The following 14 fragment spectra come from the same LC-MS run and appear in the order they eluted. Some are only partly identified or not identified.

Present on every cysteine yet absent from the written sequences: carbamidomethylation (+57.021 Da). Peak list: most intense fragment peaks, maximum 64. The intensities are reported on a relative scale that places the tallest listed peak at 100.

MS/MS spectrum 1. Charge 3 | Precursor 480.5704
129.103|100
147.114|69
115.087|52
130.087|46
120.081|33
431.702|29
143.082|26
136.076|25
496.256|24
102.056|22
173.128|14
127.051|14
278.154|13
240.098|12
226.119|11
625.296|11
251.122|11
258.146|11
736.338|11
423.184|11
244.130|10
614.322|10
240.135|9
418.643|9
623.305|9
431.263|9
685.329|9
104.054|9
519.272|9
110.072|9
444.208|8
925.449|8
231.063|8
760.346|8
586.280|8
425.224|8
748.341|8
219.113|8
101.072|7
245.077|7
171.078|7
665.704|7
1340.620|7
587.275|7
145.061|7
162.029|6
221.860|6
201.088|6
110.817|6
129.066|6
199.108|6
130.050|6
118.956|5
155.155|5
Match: AAN[Deamidated]KEATQEAFMK
Match confidence: 95%
Mods: deamidation on N3 | Molecular formula: C61H98N16O22S | Calculated monoisotopic mass: 1438.6762 Da | Explained intensity: 64% | From protein: Fructose-bisphosphate aldolase B (ALDOB, P05062) | Observed mass: 1438.689 Da
Matched peaks: 129.103 (y1-H2O); 147.114 (y1); 115.087 (a2); 130.087 (y1-NH3); 120.081 (Imm-F); 143.082 (b2); 496.256 (y4); 102.056 (Imm-E); 278.154 (y2); 240.098 (b3-H2O); 625.296 (y5); 258.146 (internal-KE); 736.338 (y6-NH3); 244.130 (internal-N[Deamidated]K); 240.135 (internal-KE-H2O); 104.054 (Imm-M); 444.208 (internal-AN[Deamidated]KE); 925.449 (y8); 586.280 (b6); 425.224 (y3); 219.113 (internal-AF); 101.072 (Imm-Q); 201.088 (internal-EA)

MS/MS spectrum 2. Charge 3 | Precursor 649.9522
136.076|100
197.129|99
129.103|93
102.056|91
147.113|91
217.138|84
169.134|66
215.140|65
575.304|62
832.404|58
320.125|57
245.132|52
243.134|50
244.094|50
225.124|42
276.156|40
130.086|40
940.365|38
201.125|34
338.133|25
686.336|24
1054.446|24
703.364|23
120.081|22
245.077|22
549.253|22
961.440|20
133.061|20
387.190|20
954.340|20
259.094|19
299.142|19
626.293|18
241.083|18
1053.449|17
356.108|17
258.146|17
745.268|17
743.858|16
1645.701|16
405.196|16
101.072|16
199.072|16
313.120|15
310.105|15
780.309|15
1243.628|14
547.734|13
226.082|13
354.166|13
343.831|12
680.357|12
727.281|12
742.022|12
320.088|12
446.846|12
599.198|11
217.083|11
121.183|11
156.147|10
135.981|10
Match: ELEN[Deamidated]EENQEEQGLEEK
Match confidence: 55%
Also possible: ELENEEN[Deamidated]QEEQGLEEK [25%]; ELENEENQ[Deamidated]EEQGLEEK [15%]
From protein: Protein NOXP20 (FAM114A1, Q8IWE2) | Observed mass: 1946.835 Da
Matched peaks for the leading candidate: 129.103 (y1-H2O); 102.056 (a1); 147.113 (y1); 215.140 (a2); 575.304 (y5); 832.404 (y7); 243.134 (b2); 225.124 (b2-H2O); 276.156 (y2); 130.086 (y1-NH3); 686.336 (y6-NH3); 703.364 (y6); 961.440 (y8); 387.190 (y3-H2O); 258.146 (y2-H2O); 405.196 (y3); 101.072 (Imm-Q); 354.166 (b3-H2O); 727.281 (b6-H2O)

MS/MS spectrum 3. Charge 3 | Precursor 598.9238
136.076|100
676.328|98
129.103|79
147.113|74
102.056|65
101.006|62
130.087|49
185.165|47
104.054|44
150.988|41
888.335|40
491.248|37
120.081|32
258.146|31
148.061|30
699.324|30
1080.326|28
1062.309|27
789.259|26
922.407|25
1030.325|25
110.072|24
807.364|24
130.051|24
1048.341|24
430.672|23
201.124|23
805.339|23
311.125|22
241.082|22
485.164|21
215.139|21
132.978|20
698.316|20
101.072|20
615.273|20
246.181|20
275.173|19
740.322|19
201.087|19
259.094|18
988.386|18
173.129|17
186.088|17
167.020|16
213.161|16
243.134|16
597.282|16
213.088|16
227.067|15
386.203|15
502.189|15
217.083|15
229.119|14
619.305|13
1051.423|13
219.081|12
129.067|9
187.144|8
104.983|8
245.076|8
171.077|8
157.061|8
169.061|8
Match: N[Deamidated]SGQNLEEDMGQSEQK
Match confidence: 50%
Also possible: NSGQN[Deamidated]LEEDMGQSEQK [30%]; NSGQ[Deamidated]NLEEDMGQSEQK [15%]
From protein: GrpE protein homolog 1, mitochondrial (GRPEL1, Q9HAV7) | Observed mass: 1793.750 Da
Matched peaks for the leading candidate: 676.328 (y6); 129.103 (y1-H2O); 147.113 (y1); 102.056 (Imm-E); 130.087 (y1-NH3); 104.054 (Imm-M); 491.248 (y4); 258.146 (y2-NH3); 922.407 (y8); 807.364 (y7); 485.164 (b5-NH3); 101.072 (Imm-Q); 615.273 (b6); 275.173 (y2); 988.386 (b9); 386.203 (y3-H2O); 502.189 (b5); 619.305 (y5); 1051.423 (y9)

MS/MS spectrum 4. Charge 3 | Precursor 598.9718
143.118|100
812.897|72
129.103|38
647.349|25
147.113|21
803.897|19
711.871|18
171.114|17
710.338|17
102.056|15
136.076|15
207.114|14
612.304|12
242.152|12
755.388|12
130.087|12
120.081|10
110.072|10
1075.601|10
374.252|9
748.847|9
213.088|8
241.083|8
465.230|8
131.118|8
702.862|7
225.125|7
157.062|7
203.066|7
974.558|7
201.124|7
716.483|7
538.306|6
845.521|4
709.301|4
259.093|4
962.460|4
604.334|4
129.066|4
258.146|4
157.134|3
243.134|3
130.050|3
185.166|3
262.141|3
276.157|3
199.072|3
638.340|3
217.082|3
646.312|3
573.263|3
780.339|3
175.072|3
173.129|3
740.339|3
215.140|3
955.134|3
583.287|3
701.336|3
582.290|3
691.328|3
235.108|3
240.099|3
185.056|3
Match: GLN[Deamidated]SESMTEETLKRAK
Match confidence: 99%
Mods: deamidation on N3 | Molecular formula: C73H127N21O29S | Calculated monoisotopic mass: 1793.8829 Da | Explained intensity: 68% | From protein: Carbamoyl-phosphate synthase [ammonia], mitochondrial (CPS1, P31327) | Observed mass: 1793.894 Da
Matched peaks: 143.118 (a2); 812.897 (y14++); 129.103 (y1-H2O); 647.349 (y11++); 147.113 (y1); 803.897 (y14-H2O++); 711.871 (y12++); 171.114 (b2); 102.056 (Imm-E); 755.388 (y13++); 130.087 (y1-NH3); 1075.601 (y9); 374.252 (y3); 241.083 (internal-EE-H2O); 702.862 (y12-H2O++); 203.066 (internal-N[Deamidated]S); 974.558 (y8); 201.124 (y2-NH3); 716.483 (y6); 538.306 (y9++); 845.521 (y7); 259.093 (internal-EE); 258.146 (a3); 199.072 (internal-SE-H2O); 638.340 (y11-H2O++); 217.082 (internal-SE); 175.072 (internal-N[Deamidated]S-CO); 215.140 (internal-TL); 185.056 (internal-N[Deamidated]S-H2O)

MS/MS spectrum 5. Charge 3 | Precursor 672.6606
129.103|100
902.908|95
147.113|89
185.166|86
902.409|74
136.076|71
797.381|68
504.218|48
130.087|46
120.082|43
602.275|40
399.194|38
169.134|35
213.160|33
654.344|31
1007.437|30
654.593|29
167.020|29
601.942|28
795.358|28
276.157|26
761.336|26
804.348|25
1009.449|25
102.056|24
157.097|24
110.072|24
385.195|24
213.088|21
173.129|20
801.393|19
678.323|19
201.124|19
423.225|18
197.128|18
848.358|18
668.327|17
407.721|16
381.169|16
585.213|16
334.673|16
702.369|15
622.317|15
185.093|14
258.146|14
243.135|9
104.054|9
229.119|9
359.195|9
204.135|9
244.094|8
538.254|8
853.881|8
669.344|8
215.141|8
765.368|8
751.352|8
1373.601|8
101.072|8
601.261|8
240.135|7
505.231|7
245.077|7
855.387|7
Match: LVPVERN[Deamidated]AEPDEQDFEK
Match confidence: 99%
Mods: deamidation on N7 | Molecular formula: C87H134N22O33 | Calculated monoisotopic mass: 2014.9484 Da | Explained intensity: 57% | From protein: Elongin-A (ELOA, Q14241) | Observed mass: 2014.960 Da
Matched peaks: 129.103 (y1-H2O); 902.908 (y15++ isotope); 147.113 (y1); 185.166 (a2); 902.409 (y15++); 797.381 (b14++); 504.218 (y8++); 130.087 (y1-NH3); 120.082 (Imm-F); 602.275 (y15+++ isotope); 213.160 (b2); 1007.437 (y8); 601.942 (y15+++); 795.358 (y6); 276.157 (y2); 804.348 (y13++); 102.056 (Imm-E); 423.225 (y3); 585.213 (internal-PDEQD); 258.146 (y2-H2O); 538.254 (y4); 853.881 (y14++); 101.072 (Imm-Q)

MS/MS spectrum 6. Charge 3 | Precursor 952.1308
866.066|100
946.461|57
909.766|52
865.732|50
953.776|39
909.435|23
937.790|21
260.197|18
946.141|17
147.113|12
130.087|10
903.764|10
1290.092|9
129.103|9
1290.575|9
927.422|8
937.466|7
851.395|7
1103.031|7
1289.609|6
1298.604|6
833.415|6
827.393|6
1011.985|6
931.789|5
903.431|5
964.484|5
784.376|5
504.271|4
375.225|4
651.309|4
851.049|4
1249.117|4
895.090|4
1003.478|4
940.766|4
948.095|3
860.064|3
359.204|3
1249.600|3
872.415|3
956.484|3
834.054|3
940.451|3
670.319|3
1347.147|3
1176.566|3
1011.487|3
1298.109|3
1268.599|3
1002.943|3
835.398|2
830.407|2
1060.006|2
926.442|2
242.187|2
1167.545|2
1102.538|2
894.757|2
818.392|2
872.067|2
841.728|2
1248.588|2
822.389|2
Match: TTRYEFEQQRYRYAELSEEDLK
Match confidence: 90%
Mods: none | Molecular formula: C125H188N34O43 | Calculated monoisotopic mass: 2853.3570 Da | Explained intensity: 28% | From protein: NAD kinase 2, mitochondrial (NADK2, Q4G0N4) | Observed mass: 2853.371 Da
Matched peaks: 946.461 (parent-NH3+++); 260.197 (y2); 147.113 (y1); 130.087 (y1-NH3); 129.103 (y1-H2O); 927.422 (b7); 1103.031 (b17-NH3++); 1298.604 (b20++ isotope); 833.415 (y7); 1011.985 (b15++ isotope); 964.484 (y15++); 504.271 (y4); 375.225 (y3); 651.309 (b5); 359.204 (b3); 670.319 (b10++); 1011.487 (b15++); 1298.109 (b20++); 242.187 (y2-H2O); 1167.545 (b18-NH3++); 1102.538 (y17++); 1248.588 (y19++)

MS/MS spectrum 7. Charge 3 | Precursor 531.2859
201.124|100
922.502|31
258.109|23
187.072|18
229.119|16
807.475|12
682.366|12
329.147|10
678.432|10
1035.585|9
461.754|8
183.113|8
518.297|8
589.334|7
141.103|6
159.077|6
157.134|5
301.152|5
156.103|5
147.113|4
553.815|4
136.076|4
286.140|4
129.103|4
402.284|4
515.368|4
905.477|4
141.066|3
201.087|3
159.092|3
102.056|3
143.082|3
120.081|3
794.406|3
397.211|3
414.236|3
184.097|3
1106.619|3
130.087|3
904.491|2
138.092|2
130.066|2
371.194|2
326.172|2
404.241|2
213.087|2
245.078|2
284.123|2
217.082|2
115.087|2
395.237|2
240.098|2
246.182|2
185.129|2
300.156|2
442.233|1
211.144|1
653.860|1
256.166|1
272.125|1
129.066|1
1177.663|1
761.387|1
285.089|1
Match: DLGEAALN[Deamidated]EYLRVK
Match confidence: 99%
Mods: deamidation on N8 | Molecular formula: C70H114N18O24 | Calculated monoisotopic mass: 1590.8253 Da | Explained intensity: 85% | From protein: Cytosolic 10-formyltetrahydrofolate dehydrogenase (ALDH1L1, O75891) | Observed mass: 1590.836 Da
Matched peaks: 201.124 (a2); 922.502 (y7); 258.109 (internal-GEA); 187.072 (internal-GE); 229.119 (b2); 807.475 (y6); 682.366 (y12++); 329.147 (internal-GEAA); 678.432 (y5); 1035.585 (y8); 461.754 (y7++); 518.297 (y8++); 589.334 (y10++); 159.077 (internal-GE-CO); 157.134 (internal-AL-CO); 147.113 (y1); 553.815 (y9++); 136.076 (Imm-Y); 286.140 (b3); 129.103 (y1-H2O); 402.284 (y3); 515.368 (y4); 905.477 (y7-NH3); 201.087 (internal-EA); 102.056 (Imm-E); 143.082 (internal-AA); 1106.619 (y9); 130.087 (y1-NH3); 904.491 (y7-H2O); 371.194 (internal-LGEA); 404.241 (y6++); 245.078 (internal-N[Deamidated]E); 217.082 (internal-N[Deamidated]E-CO); 115.087 (internal-AA-CO); 395.237 (y6-H2O++); 240.098 (internal-GEA-H2O); 246.182 (y2); 185.129 (internal-AL); 300.156 (internal-LGE); 653.860 (y11++); 256.166 (internal-AAL); 272.125 (internal-EAA); 1177.663 (y10)

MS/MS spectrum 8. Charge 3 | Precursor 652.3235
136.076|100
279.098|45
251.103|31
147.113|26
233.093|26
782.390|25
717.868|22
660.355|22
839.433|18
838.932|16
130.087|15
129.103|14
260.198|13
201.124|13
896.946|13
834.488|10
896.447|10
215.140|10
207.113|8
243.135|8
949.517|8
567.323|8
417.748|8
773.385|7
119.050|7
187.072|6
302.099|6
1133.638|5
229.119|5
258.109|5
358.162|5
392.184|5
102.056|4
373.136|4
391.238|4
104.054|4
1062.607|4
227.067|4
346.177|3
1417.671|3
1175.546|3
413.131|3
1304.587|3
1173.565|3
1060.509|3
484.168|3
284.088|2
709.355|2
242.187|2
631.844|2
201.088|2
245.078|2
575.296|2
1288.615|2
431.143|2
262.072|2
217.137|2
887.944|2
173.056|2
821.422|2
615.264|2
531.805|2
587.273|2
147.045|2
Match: YDIEDGEAIDSRSLMIK
Match confidence: 99%
Mods: none | Molecular formula: C83H135N21O31S | Calculated monoisotopic mass: 1953.9354 Da | Explained intensity: 87% | From protein: Ras GTPase-activating-like protein IQGAP2 (IQGAP2, Q13576) | Observed mass: 1953.949 Da
Matched peaks: 136.076 (Imm-Y); 279.098 (b2); 251.103 (a2); 147.113 (y1); 782.390 (y14++); 717.868 (y13++); 660.355 (y12++); 839.433 (y15++ isotope); 838.932 (y15++); 130.087 (y1-NH3); 129.103 (y1-H2O); 260.198 (y2); 201.124 (internal-SL); 896.946 (y16++ isotope); 834.488 (y7); 896.447 (y16++); 215.140 (internal-IE-CO); 243.135 (internal-IE); 949.517 (y8); 567.323 (y10++); 417.748 (y7++); 773.385 (y14-H2O++); 187.072 (internal-GE); 302.099 (internal-EDG); 1133.638 (y10); 229.119 (internal-DI); 258.109 (internal-GEA); 358.162 (internal-DIE); 392.184 (b3); 102.056 (Imm-E); 373.136 (internal-DGEA); 391.238 (y3); 104.054 (Imm-M); 1062.607 (y9); 227.067 (internal-ED-H2O); 284.088 (internal-EDG-H2O); 709.355 (y13-NH3++); 242.187 (y2-H2O); 631.844 (y11++); 201.088 (internal-EA); 245.078 (internal-ED); 431.143 (internal-EDGE); 173.056 (internal-DG); 531.805 (y9++)

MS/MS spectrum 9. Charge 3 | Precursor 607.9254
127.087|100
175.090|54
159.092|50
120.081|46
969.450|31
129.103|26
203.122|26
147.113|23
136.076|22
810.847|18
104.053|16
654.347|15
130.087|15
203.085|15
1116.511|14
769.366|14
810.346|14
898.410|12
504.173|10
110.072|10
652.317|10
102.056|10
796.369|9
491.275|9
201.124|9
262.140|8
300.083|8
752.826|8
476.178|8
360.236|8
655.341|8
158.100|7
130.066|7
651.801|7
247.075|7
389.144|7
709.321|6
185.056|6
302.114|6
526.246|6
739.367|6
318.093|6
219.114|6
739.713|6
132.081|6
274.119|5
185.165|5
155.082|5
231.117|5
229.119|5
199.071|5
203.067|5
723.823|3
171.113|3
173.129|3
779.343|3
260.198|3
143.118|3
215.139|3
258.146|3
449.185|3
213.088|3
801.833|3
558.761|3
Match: AMDSDWFAEN[Deamidated]YMGRK
Match confidence: 99%
Mods: deamidation on N10 | Molecular formula: C79H112N20O26S2 | Calculated monoisotopic mass: 1820.7498 Da | Explained intensity: 65% | From protein: Trifunctional enzyme subunit beta, mitochondrial (HADHB, P55084) | Observed mass: 1820.754 Da
Matched peaks: 175.090 (a2); 159.092 (Imm-W); 120.081 (Imm-F); 969.450 (y8); 129.103 (y1-H2O); 147.113 (y1); 136.076 (Imm-Y); 810.847 (y13++ isotope); 104.053 (Imm-M); 654.347 (y5); 130.087 (y1-NH3); 203.085 (b2); 1116.511 (y9); 769.366 (y6); 810.346 (y13++); 898.410 (y7); 504.173 (internal-DSDW); 102.056 (Imm-E); 491.275 (y4); 300.083 (internal-DSD-H2O); 752.826 (y12++); 360.236 (y3); 651.801 (y10++); 247.075 (internal-MD); 389.144 (internal-SDW); 709.321 (y11++); 185.056 (internal-DS-H2O); 302.114 (internal-DW); 318.093 (internal-DSD); 219.114 (internal-FA); 274.119 (internal-DW-CO); 203.067 (internal-DS); 449.185 (internal-DWF); 801.833 (y13-NH3++); 558.761 (y9++)

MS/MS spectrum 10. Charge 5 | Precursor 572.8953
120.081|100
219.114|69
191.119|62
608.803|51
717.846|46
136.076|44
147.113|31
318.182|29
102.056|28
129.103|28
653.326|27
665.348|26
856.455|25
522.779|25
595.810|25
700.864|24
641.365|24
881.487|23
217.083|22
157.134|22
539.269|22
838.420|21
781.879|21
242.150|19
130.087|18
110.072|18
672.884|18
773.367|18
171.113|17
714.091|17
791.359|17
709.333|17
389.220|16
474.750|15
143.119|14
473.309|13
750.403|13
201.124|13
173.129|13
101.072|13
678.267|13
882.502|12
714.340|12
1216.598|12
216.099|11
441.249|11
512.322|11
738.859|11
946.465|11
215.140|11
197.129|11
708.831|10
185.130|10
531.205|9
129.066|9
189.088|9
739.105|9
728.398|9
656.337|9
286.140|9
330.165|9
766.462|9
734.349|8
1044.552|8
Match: IRELESQISELQEDLESERASRN[Deamidated]K
Match confidence: 99%
Mods: deamidation on N23 | Molecular formula: C117H198N36O47 | Calculated monoisotopic mass: 2859.4210 Da | Explained intensity: 37% | From protein: Myosin-9 (MYH9, P35579) | Observed mass: 2859.440 Da
Matched peaks: 191.119 (b3-H2O++); 717.846 (y12++); 147.113 (y1); 102.056 (Imm-E); 129.103 (y1-H2O); 653.326 (y11++); 856.455 (b7); 595.810 (y10++); 641.365 (b5); 539.269 (y9++); 838.420 (y14++); 781.879 (y13++); 130.087 (y1-NH3); 773.367 (y13-NH3++); 709.333 (y12-NH3++); 474.750 (y8++); 101.072 (Imm-Q); 512.322 (b4); 946.465 (y16++); 728.398 (b6); 330.165 (internal-LES)

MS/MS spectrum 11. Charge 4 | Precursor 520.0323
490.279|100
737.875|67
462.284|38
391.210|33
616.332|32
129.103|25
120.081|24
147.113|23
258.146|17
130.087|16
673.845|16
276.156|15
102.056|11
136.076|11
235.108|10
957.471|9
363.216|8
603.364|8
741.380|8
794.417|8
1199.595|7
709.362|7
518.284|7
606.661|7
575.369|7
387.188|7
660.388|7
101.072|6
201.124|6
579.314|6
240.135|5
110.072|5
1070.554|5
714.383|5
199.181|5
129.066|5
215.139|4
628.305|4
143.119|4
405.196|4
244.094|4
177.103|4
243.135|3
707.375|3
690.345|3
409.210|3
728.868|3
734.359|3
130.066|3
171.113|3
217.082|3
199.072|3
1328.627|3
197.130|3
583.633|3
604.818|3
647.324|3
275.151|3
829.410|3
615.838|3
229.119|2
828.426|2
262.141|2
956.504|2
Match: RYAVIGADLRDLSELEEK
Match confidence: 99%
Mods: none | Molecular formula: C90H149N25O31 | Calculated monoisotopic mass: 2076.0851 Da | Explained intensity: 81% | From protein: Leucine carboxyl methyltransferase 1 (LCMT1, Q9UIC8) | Observed mass: 2076.100 Da
Matched peaks: 490.279 (b4); 737.875 (y13++); 462.284 (a4); 391.210 (b3); 616.332 (y10++); 129.103 (y1-H2O); 147.113 (y1); 258.146 (y2-H2O); 130.087 (y1-NH3); 673.845 (y11++); 276.156 (y2); 102.056 (Imm-E); 136.076 (Imm-Y); 235.108 (internal-YA); 363.216 (a3); 603.364 (b5); 794.417 (y14++); 709.362 (y12++); 518.284 (y4); 575.369 (a5); 387.188 (y3-H2O); 660.388 (b6); 101.072 (internal-GA-CO); 201.124 (internal-LS); 129.066 (internal-GA); 215.139 (internal-EL-CO); 143.119 (internal-AV-CO); 405.196 (y3); 244.094 (internal-GAD); 243.135 (internal-EL); 707.375 (b13-NH3++); 728.868 (y13-H2O++); 734.359 (y6); 171.113 (internal-AV); 217.082 (internal-SE); 199.072 (internal-SE-H2O); 647.324 (y5); 615.838 (b11++); 229.119 (internal-DL)

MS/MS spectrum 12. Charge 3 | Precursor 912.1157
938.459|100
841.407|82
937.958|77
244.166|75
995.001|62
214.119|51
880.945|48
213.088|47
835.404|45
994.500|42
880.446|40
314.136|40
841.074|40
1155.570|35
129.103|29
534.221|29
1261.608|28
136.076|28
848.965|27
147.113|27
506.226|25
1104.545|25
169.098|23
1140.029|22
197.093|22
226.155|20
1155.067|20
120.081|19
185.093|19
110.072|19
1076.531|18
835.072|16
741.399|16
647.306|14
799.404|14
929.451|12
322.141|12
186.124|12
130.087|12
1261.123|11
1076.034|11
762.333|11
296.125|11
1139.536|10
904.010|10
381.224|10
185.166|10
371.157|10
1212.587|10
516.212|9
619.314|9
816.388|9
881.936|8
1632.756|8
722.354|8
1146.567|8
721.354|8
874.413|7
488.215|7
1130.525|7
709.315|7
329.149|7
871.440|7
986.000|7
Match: VNPDTGYIN[Deamidated]YDQLEENARLFHPK
Match confidence: 85%
Also possible: VNPDTGYINYDQ[Deamidated]LEENARLFHPK [5%]; VNPDTGYINYDQLEEN[Deamidated]ARLFHPK [5%]
Mods: deamidation on N9 | Molecular formula: C122H180N32O40 | Calculated monoisotopic mass: 2733.3035 Da | Explained intensity: 72% | From protein: Serine hydroxymethyltransferase, cytosolic (SHMT1, P34896) | Observed mass: 2733.325 Da
Matched peaks for the leading candidate: 938.459 (y15++ isotope); 841.407 (y21+++ isotope); 937.958 (y15++); 244.166 (y2); 995.001 (y16++ isotope); 214.119 (b2); 880.945 (y14++ isotope); 994.500 (y16++); 880.446 (y14++); 314.136 (internal-PDT); 841.074 (y21+++); 1155.570 (y19++ isotope); 129.103 (y1-H2O); 534.221 (internal-PDTGY); 136.076 (Imm-Y); 147.113 (y1); 1104.545 (y18++); 197.093 (b2-NH3); 226.155 (y2-H2O); 1155.067 (y19++); 120.081 (Imm-F); 110.072 (Imm-H); 1076.531 (y17++ isotope); 741.399 (y12++); 647.306 (internal-PDTGYI); 929.451 (y15-NH3++); 322.141 (internal-TGY); 186.124 (a2); 130.087 (y1-NH3); 1076.034 (y17++); 296.125 (internal-PDT-H2O); 381.224 (y3); 371.157 (internal-PDTG); 1212.587 (y20++); 871.440 (y14-H2O++)

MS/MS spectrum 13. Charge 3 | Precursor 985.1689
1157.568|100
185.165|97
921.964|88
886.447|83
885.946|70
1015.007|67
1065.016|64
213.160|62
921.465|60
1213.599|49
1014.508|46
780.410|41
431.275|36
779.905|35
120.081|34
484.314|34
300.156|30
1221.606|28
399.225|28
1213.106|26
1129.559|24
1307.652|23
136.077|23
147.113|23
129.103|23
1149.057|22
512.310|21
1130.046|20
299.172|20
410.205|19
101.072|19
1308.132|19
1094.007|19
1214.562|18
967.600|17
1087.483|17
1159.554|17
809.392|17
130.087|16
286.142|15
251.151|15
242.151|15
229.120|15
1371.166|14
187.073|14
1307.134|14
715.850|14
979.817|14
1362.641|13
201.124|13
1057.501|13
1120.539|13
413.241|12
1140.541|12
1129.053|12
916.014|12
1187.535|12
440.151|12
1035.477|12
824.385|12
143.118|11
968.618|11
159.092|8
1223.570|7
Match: LVEGLQGQTWAPDWVEELREADRQK
Match confidence: 99%
Mods: none | Molecular formula: C130H201N37O42 | Calculated monoisotopic mass: 2952.4730 Da | Explained intensity: 67% | From protein: 2-hydroxyacyl-CoA lyase 2 (ILVBL, A1L0T0) | Observed mass: 2952.485 Da
Matched peaks: 1157.568 (y19++); 185.165 (a2); 921.964 (y15++ isotope); 886.447 (y14++ isotope); 885.946 (y14++); 1015.007 (y16++ isotope); 213.160 (b2); 921.465 (y15++); 1014.508 (y16++); 780.410 (y12++ isotope); 431.275 (y3); 779.905 (y12++); 484.314 (a5); 300.156 (internal-EGL); 1221.606 (y20++); 399.225 (b4); 1129.559 (y18++ isotope); 147.113 (y1); 129.103 (y1-H2O); 1149.057 (y19-NH3++); 512.310 (b5); 299.172 (internal-GLQ); 101.072 (Imm-Q); 130.087 (y1-NH3); 286.142 (internal-VEG); 242.151 (internal-LQ); 229.120 (internal-VE); 1371.166 (y23++); 187.073 (internal-EG); 201.124 (internal-VE-CO); 1120.539 (y18-NH3++); 1129.053 (y18++); 159.092 (Imm-W)

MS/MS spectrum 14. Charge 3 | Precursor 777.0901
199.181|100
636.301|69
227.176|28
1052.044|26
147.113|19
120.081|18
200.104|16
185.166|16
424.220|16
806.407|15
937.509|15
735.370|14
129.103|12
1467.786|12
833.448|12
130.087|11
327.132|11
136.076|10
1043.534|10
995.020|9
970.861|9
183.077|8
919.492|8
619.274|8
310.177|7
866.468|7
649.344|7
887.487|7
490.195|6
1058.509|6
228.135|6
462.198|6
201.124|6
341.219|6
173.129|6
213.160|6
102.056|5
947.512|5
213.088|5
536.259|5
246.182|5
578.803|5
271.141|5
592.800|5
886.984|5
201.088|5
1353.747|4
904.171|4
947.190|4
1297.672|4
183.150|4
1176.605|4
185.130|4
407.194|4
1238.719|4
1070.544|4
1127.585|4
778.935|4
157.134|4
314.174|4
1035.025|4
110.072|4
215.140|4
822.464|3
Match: IINN[Deamidated]TENLVRELLAVPDNYK
Match confidence: 98%
Mods: deamidation on N4 | Molecular formula: C103H169N27O34 | Calculated monoisotopic mass: 2328.2325 Da | Explained intensity: 71% | From protein: Phosphoserine aminotransferase (PSAT1, Q9Y617) | Observed mass: 2328.248 Da
Matched peaks: 199.181 (a2); 636.301 (y5); 227.176 (b2); 1052.044 (y18++); 147.113 (y1); 185.166 (internal-LV-CO); 424.220 (y3); 806.407 (y7); 937.509 (y16++); 735.370 (y6); 129.103 (y1-H2O); 130.087 (y1-NH3); 327.132 (internal-PDN); 136.076 (Imm-Y); 1043.534 (y18-NH3++); 995.020 (y17++); 919.492 (y8); 619.274 (y5-NH3); 310.177 (y2); 649.344 (b11++); 887.487 (b16-NH3++); 490.195 (internal-PDNY); 228.135 (internal-IN); 341.219 (b3); 213.160 (internal-LV); 102.056 (Imm-E); 213.088 (internal-PD); 886.984 (y15++); 1297.672 (b11); 185.130 (internal-LA); 407.194 (y3-NH3); 157.134 (internal-LA-CO); 822.464 (y14++)

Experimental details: Organism of origin: Homo sapiens. Conditions of this sample: method: Q Exactive, LC-MS/MS. Proteolytic enzyme: trypsin. Fragmentation | HCD.